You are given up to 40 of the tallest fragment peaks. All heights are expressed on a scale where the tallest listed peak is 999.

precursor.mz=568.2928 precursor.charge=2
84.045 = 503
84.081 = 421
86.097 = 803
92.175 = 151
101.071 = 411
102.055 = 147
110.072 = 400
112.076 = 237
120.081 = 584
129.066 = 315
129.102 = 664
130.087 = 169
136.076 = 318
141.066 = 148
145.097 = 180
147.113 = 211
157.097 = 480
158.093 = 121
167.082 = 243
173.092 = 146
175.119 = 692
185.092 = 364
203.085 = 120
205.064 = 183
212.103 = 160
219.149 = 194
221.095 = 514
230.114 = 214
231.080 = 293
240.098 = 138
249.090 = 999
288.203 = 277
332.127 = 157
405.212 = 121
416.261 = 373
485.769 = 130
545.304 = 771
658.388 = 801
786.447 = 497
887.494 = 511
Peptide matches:
  M(ox)TTQLEQLR - 99%
Modified residues: oxidation on M1; Chemical formula: C46H82N14O17S; Bonds covered: 7 of 8; Protein: Transaldolase (tal, B6ERE2); Residues: 1-9; Taxon: Aliivibrio salmonicida; Measured neutral mass: 1134.571 Da; Order not shown by the fragments: M1-T2
Assigned peaks: 175.119 is y_1, 288.203 is y_2, 416.261 is y_3, 545.304 is y_4, 658.388 is y_5, 786.447 is y_6, 887.494 is y_7, 249.090 is b_2, 158.093 is y_1-17, 485.769 is y_8-18^2, 185.092 is b_2-64, 231.080 is b_2-18, 332.127 is b_3-18, 221.095 is a_2, 212.103 is internal TQ-18, 230.114 is internal TQ, 84.045 is imm. E-18, 86.097 is imm. L/I, 101.071 is imm. Q, 102.055 is imm. E

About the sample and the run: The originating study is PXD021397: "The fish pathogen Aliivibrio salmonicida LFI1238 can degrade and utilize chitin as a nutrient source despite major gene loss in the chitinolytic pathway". The biological material was derived from Aliivibrio salmonicida LFI1238. Experimental condition: strain: LFI1238; medium: minimal medium with 1% beta-chitin as sole carbon source; time: mid-exponential phase. The proteins underwent trypsin digestion. The peptide ions were fragmented by HCD; the mass spectrometer was Q Exactive.